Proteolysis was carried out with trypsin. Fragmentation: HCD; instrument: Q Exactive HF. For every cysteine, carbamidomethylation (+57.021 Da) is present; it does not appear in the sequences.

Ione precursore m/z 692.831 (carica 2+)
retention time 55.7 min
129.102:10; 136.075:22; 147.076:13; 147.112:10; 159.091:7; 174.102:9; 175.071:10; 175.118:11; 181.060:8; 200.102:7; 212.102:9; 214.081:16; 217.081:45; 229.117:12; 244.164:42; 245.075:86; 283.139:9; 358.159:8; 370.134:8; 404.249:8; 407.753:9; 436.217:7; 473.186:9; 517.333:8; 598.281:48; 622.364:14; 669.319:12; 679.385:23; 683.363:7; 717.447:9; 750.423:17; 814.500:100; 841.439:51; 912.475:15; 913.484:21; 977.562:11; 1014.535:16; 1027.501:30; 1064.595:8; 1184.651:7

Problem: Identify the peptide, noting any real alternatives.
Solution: {"DEIDAPNASLDPK": "99%"}

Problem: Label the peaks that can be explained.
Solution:
129.10 → y1-H2O
147.11 → y1
217.08 → a2
244.16 → y2
245.08 → b2
283.14 → internal APN
358.16 → b3
473.19 → b4
598.28 → internal PNASLD
841.44 → y8
912.48 → y9
1027.50 → y10

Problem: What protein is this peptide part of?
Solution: Titin (Ttn, A2ASS6), residues 26489 to 26501.